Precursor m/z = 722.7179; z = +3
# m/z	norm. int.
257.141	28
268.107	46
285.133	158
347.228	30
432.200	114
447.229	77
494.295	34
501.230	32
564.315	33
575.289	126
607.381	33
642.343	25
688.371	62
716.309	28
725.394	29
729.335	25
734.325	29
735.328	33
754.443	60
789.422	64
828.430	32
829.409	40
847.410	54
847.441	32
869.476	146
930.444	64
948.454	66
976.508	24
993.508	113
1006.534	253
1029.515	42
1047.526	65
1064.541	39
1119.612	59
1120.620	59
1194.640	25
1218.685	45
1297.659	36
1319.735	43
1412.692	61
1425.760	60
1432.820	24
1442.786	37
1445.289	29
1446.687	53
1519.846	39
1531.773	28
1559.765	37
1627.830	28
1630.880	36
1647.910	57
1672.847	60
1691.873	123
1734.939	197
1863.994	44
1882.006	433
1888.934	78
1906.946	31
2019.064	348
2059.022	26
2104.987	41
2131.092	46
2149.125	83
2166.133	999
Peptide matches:
#1 FHFSQSLTVIHDFLFSLK - 99%
PTMs: none
Chemical formula: C105H152N24O26
Cleavages seen: 16 of 17
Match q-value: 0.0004
Protein match: FAS-associated factor 2 (Faf2, Q3TDN2)
Residues whose order the peaks leave open: L17-K18
Annotation: a2 at 257.141, b2 at 285.133, y3 at 347.228, b3 at 432.200, y4 at 494.295, b4-H2O at 501.230, y5 at 607.381, b6-H2O at 716.309, b6 at 734.325, y6 at 754.443, b7 at 847.410, y7 at 869.476, b8-H2O at 930.444, b8 at 948.454, y8 at 1006.534, b9-H2O at 1029.515, b9 at 1047.526, y9 at 1119.612, y9 iso1 at 1120.620, y10 at 1218.685, b11 at 1297.659, y11 at 1319.735, b12 at 1412.692, y12 at 1432.820, y13 at 1519.846, a13 at 1531.773, b13 at 1559.765, y14-NH3 at 1630.880, y14 at 1647.910, b14 at 1672.847, y15 at 1734.939, y16-H2O at 1863.994, y16 at 1882.006, b16-H2O at 1888.934, b16 at 1906.946, y17 at 2019.064, precursor at 2166.133

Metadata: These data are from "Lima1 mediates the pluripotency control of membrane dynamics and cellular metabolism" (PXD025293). Derived from Mus musculus. The proteins had been digested by trypsin. Analysis was carried out on timsTOF Pro. Fragment peaks have been charge-reduced to 1+ wherever their charge could be determined.